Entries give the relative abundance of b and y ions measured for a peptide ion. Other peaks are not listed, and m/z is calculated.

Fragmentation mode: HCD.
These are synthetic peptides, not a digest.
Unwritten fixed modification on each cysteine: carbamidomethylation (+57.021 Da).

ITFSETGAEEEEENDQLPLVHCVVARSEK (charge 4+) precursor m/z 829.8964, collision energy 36
147.113 800 (y1)
215.139 3000 (b2)
362.207 200 (b3)
363.187 700 (y3)
449.239 300 (b4)
519.289 800 (y4)
543.280 3501 (y9 2+)
578.282 300 (b5)
590.326 1801 (y5)
592.814 1500 (y10 2+)
649.356 800 (y11 2+)
665.342 200 (y17 3+)
679.330 400 (b6)
689.394 2800 (y6)
697.882 10000 (y12 2+)
736.351 300 (b7)
754.424 2000 (y13 2+)
788.462 2000 (y7)
807.388 500 (b8)
818.454 1000 (y14 2+)
875.967 800 (y15 2+)
932.989 800 (y16 2+)
936.431 400 (b9)
948.493 5601 (y8)
997.510 600 (y17 2+)
1062.031 200 (y18 2+)
1065.474 300 (b10)
1085.552 6602 (y9)
1184.620 1899 (y10)
1297.704 800 (y11)
1394.757 6699 (y12)
1507.841 400 (y13)

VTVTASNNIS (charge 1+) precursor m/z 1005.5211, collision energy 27
201.123 1100 (b2)
333.177 300 (y3)
401.239 1700 (b4)
447.220 500 (y4)
472.277 2100 (b5)
534.252 1100 (y5)
559.309 1200 (b6)
605.289 900 (y6)
673.352 1200 (b7)
706.337 1700 (y7)
787.394 8501 (b8)
805.405 300 (y8)
900.479 10000 (b9)

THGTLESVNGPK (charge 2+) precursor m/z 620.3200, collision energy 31
239.114 7798 (b2)
244.166 500 (y2)
296.135 1000 (b3)
301.187 700 (y3)
397.183 600 (b4)
415.230 800 (y4)
510.267 300 (b5)
514.298 300 (y5)
569.796 3799 (y11 2+)
601.330 900 (y6)
639.310 300 (b6)
730.373 1000 (y7)
825.410 100 (b8)
843.457 1000 (y8)
939.453 200 (b9)
944.505 1400 (y9)
996.474 300 (b10)
1001.526 10000 (y10)

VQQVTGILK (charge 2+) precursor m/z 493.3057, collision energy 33
147.113 2800 (y1)
228.134 7700 (b2)
260.197 4299 (y2)
315.713 100 (y6 2+)
356.193 1700 (b3)
373.281 700 (y3)
430.302 3899 (y4)
443.771 300 (y8 2+)
455.261 500 (b4)
531.350 7798 (y5)
630.419 6001 (y6)
726.414 100 (b7)
758.477 10000 (y7)
886.536 1100 (y8)